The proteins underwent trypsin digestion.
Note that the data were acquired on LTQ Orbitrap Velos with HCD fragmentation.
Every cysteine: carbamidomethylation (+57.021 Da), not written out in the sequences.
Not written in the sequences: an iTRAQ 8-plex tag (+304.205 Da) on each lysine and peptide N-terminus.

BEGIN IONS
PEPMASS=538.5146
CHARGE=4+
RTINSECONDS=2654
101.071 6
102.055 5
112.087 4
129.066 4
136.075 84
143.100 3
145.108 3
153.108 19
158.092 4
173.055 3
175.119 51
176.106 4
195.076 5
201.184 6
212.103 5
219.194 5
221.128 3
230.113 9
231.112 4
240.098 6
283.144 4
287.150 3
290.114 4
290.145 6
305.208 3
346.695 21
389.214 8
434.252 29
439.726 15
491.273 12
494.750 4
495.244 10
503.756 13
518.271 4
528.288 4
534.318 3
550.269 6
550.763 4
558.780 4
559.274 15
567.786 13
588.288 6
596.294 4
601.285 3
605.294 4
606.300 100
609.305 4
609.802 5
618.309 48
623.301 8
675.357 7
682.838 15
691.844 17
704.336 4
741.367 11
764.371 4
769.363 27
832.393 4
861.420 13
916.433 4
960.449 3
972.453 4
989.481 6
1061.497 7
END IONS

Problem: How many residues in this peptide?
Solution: 15 residues in total.

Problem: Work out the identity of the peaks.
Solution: 606.300 [b3], 136.075 [imm. Y], 175.119 [y1], 618.309 [y10 2+], 434.252 [b1], 769.363 [b4], 346.695 [y5 2+], 691.844 [y11 2+], 439.726 [y7 2+], 682.838 [y11-H2O 2+], 559.274 [y9-NH3 2+], 567.786 [y9 2+], 861.420 [y7-NH3], 503.756 [y8 2+], 491.273 [b2], 741.367 [a4], 495.244 [y8-NH3 2+], 230.113 [TQ internal], 389.214 [y3], 675.357 [y5-NH3], 101.071 [imm. Q], 290.145 [y2], 989.481 [y8-NH3], 588.288 [b3-H2O], 102.055 [imm. E], 609.802 [y10-H2O 2+ isotope], 212.103 [TQ-H2O internal], 112.087 [imm. R-NH3], 518.271 [FRVD internal], 916.433 [b5], 609.305 [y10-H2O 2+], 528.288 [y4-NH3], 558.780 [y9-H2O 2+], 764.371 [y12-H2O 2+], 158.092 [y1-NH3], 494.750 [y8-H2O 2+], 305.208 [tag ion], 173.055 [GD internal]

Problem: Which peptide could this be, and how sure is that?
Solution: EGDYFTQQGEFRVDR
Probability correct: 99%